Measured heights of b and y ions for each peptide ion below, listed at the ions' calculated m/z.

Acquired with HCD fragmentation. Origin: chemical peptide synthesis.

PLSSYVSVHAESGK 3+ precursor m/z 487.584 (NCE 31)
1250.6012;2 [y12]
1163.5691;7 [y11]
1076.5371;15 [y10]
913.4738;46 [y9]
814.4053;100 [y8]
727.3734;21 [y7]
682.3463;24 [y13++]
647.3399;3 [b6]
629.3091;12 [b12++]
628.3049;59 [y6]
625.8042;80 [y12++]
582.2882;29 [y11++]
548.2715;7 [b5]
538.7722;22 [y10++]
491.2460;35 [y5]
485.7533;3 [b9++]
457.2405;16 [y9++]
420.2089;11 [y4]
407.7063;14 [y8++]
385.2082;2 [b4]
364.1903;5 [y7++]
314.6561;30 [y6++]
298.1761;9 [b3]
291.1663;19 [y3]
211.1441;38 [b2]
204.1343;9 [y2]
147.1128;10 [y1]

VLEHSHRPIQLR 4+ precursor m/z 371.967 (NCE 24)
636.8496;7 [y10++]
626.3984;4 [y5]
572.3283;22 [y9++]
503.7989;25 [y8++]
462.5969;100 [y11+++]
460.2829;10 [y7++]
424.9022;20 [y10+++]
391.7534;3 [y6++]
381.8880;27 [y9+++]
336.2017;2 [y8+++]
213.1598;2 [b2]

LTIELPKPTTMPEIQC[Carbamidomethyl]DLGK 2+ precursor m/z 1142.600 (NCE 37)
1714.8502;17 [y15]
1617.7975;5 [y14]
1489.7025;44 [y13]
1451.7814;5 [b13]
1392.6498;6 [y12]
1291.6021;14 [y11]
1225.6860;6 [b11]
1190.5544;18 [y10]
1059.5139;100 [y9]
962.4612;5 [y8]
833.4186;26 [y7]
745.3549;6 [y13++]
720.3345;26 [y6]
592.2759;38 [y5]
570.3497;5 [b5]
457.2657;85 [b4]
432.2453;19 [y4]
328.2231;16 [b3]
317.2183;49 [y3]
215.1390;95 [b2]
204.1343;45 [y2]
147.1128;22 [y1]

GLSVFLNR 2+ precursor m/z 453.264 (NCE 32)
735.4148;73 [y6]
648.3828;25 [y5]
549.3143;100 [y4]
402.2459;23 [y3]
324.6950;1 [y5++]
289.1619;10 [y2]
275.1608;3 [y4++]
258.1448;11 [b3]
175.1190;22 [y1]
171.1128;18 [b2]

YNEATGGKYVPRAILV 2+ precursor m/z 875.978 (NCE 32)
1587.8854;1 [y15]
1473.8424;8 [y14]
1344.7998;17 [y13]
1273.7627;45 [y12]
1172.7150;61 [y11]
1115.6935;22 [y10]
1083.5105;11 [b10]
1058.6721;15 [y9]
984.4421;10 [b9]
930.5771;58 [y8]
821.3788;4 [b8]
817.4385;9 [b15++]
794.4463;14 [y15++]
767.5138;34 [y7]
760.8964;13 [b14++]
737.4248;17 [y14++]
704.3544;8 [b13++]
693.2839;4 [b7]
672.9036;18 [y13++]
668.8359;5 [b12++]
668.4454;100 [y6]
637.3850;15 [y12++]
636.2624;2 [b6]
586.8611;5 [y11++]
579.2409;6 [b5]
571.3926;4 [y5]
558.3504;2 [y10++]
529.8397;2 [y9++]
478.1932;14 [b4]
407.1561;57 [b3]
278.1135;80 [b2]
231.1703;11 [y2]
118.0863;1 [y1]

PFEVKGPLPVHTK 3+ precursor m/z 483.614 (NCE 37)
1075.6622;2 [y10]
976.5938;12 [y9]
868.4927;2 [b8]
848.4988;43 [y8]
791.4774;14 [y7]
694.4246;7 [y6]
658.3559;9 [b6]
601.3344;11 [b5]
581.3406;100 [y5]
538.3348;2 [y10++]
488.8005;12 [y9++]
484.2878;11 [y4]
473.2395;12 [b4]
434.7500;1 [b8++]
385.2194;50 [y3]
378.2080;7 [b7++]
374.1711;56 [b3]
291.1739;10 [y5++]
248.1605;30 [y2]
245.1284;39 [b2]
147.1128;15 [y1]

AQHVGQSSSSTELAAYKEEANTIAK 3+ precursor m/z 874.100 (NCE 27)
1237.6423;9 [y11]
1211.0983;18 [y23++]
1166.6052;9 [y10]
1142.5688;45 [y22++]
1093.0345;100 [y21++]
1064.5238;9 [y20++]
1003.5419;9 [y9]
1000.4946;18 [y19++]
875.4469;18 [y8]
436.2303;36 [b4]
337.1619;45 [b3]
218.1499;18 [y2]

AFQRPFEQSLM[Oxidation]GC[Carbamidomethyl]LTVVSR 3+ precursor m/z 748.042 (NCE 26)
1238.6232;2 [y11]
1204.6110;7 [b10]
1151.5912;1 [y10]
1091.5269;8 [b9]
1038.5071;21 [y9]
1012.5062;4 [y17++]
1004.4948;11 [b8]
948.4769;3 [y16++]
891.9188;1 [b15++]
891.4717;31 [y8]
876.4363;8 [b7]
870.4264;4 [y15++]
834.4502;7 [y7]
784.8528;1 [b13++]
748.3658;100 [y13++]
747.3937;1 [b6]
704.8375;4 [b12++]
676.3268;8 [b11++]
674.4196;11 [y6]
602.8091;6 [b10++]
576.2992;5 [y10++]
561.3355;16 [y5]
546.2671;11 [b9++]
519.7571;8 [y9++]
503.2725;8 [b4]
502.7511;5 [b8++]
460.2878;6 [y4]
361.2194;8 [y3]
262.1510;8 [y2]
219.1128;3 [b2]
175.1190;4 [y1]

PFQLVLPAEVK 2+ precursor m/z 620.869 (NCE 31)
1143.6772;20 [y10]
996.6088;54 [y9]
995.5560;7 [b9]
868.5502;69 [y8]
755.4662;63 [y7]
698.4236;16 [b6]
656.3978;55 [y6]
585.3395;20 [b5]
572.3422;3 [y10++]
543.3137;100 [y5]
486.2711;33 [b4]
375.2238;6 [y3]
373.1870;87 [b3]
272.1605;3 [y5++]
246.1812;22 [y2]
245.1284;54 [b2]
147.1128;19 [y1]